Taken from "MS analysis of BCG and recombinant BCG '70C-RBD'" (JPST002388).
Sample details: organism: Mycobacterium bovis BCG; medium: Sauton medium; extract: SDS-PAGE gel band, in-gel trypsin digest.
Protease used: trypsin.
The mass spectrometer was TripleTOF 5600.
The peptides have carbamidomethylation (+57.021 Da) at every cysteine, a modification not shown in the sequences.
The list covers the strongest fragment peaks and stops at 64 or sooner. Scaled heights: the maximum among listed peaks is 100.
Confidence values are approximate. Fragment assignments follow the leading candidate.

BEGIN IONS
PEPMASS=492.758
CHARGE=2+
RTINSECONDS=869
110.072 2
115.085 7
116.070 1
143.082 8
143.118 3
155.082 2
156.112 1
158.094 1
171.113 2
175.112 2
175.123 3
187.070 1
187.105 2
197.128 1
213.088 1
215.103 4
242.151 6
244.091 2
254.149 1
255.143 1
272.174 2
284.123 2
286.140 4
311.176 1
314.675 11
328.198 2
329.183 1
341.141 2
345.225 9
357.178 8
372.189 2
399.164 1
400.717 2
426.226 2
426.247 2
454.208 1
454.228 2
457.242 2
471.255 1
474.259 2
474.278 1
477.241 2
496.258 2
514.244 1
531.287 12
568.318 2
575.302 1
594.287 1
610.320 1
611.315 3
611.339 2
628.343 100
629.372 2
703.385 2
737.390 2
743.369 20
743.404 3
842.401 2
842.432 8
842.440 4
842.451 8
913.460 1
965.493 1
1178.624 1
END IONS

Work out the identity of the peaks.
345.225  y3 +GLR
531.287  y5 +GE
628.343  y6 +P
314.675  y6++
743.369  y7 +D
372.189  y7++
842.440  y8 +V
457.242  y9++ +A
143.082  b2 +AA
242.151  b3 +V
357.178  b4 +D
454.228  b5 +P
158.094  y1-NH3
328.198  y3-NH3
611.315  y6-NH3
115.085  a2
329.183  a4
143.118  AV-CO internal
155.082  PG internal
171.113  AV internal
187.070  GE internal
187.105  VD-CO internal
213.088  DP internal
215.103  VD internal
244.091  GEG internal
284.123  PGE internal
286.140  AVD internal
341.141  PGEG internal

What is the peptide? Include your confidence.
AAVDPGEGLR
Conf.: very strong

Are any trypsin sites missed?
Zero.